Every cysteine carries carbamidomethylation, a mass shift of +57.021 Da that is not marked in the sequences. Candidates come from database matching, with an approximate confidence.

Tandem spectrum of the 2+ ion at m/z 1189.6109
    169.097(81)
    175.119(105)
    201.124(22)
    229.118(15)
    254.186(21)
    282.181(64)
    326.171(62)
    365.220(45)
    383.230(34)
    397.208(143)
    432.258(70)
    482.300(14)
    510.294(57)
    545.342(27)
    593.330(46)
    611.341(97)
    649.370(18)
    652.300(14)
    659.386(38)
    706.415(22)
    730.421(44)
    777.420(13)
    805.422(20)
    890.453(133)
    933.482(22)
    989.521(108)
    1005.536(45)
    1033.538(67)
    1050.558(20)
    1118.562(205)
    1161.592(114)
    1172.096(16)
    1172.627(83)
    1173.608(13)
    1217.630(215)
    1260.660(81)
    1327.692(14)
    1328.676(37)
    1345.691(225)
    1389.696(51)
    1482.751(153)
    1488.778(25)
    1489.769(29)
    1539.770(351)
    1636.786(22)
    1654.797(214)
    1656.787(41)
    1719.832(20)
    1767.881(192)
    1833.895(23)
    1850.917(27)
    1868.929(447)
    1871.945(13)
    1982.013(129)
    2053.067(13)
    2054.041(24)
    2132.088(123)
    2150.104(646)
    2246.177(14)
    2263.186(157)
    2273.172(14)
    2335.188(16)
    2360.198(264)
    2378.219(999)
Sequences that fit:
  DLPAITLDGHQVEVCANIGTVR, 0.99
Mods: only the fixed ones | Explained intensity: 89% | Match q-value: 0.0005 | Precursor neutral mass: 2377.207 Da | Stretches of unproven order: G19-V21
Labelled peaks: [(169.097, "internal-PA"), (175.119, "y1"), (201.124, "a2"), (229.118, "b2"), (282.181, "internal-LPA"), (326.171, "b3"), (383.230, "internal-PAIT"), (397.208, "b4"), (432.258, "y4"), (482.300, "a5"), (510.294, "b5"), (545.342, "y5"), (593.330, "b6-18"), (611.341, "b6"), (659.386, "y6"), (706.415, "b7-18"), (730.421, "y7"), (890.453, "y8"), (989.521, "y9"), (1005.536, "a10"), (1033.538, "b10"), (1118.562, "y10"), (1161.592, "b11"), (1217.630, "y11"), (1260.660, "b12"), (1345.691, "y12"), (1389.696, "b13"), (1482.751, "y13"), (1488.778, "b14"), (1539.770, "y14"), (1636.786, "y15-18"), (1654.797, "y15"), (1719.832, "b16"), (1767.881, "y16"), (1833.895, "b17"), (1850.917, "y17-18"), (1868.929, "y17"), (1982.013, "y18"), (2053.067, "y19"), (2132.088, "y20-18"), (2150.104, "y20"), (2246.177, "y21-17"), (2263.186, "y21"), (2378.219, "precursor")]

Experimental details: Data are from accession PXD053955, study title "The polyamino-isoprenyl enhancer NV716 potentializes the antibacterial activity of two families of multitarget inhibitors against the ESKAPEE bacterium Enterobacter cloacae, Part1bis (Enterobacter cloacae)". The sample comes from Enterobacter cloacae. Sample conditions: strain: ATCC 23355; material: cell lysate; extract: streptavidin enrichment of click-labelled proteins. The protease used was trypsin. Spectrometer: Q Exactive Plus. These are deconvoluted peaks, so an ion of higher charge, the precursor included, can appear at its 1+ m/z.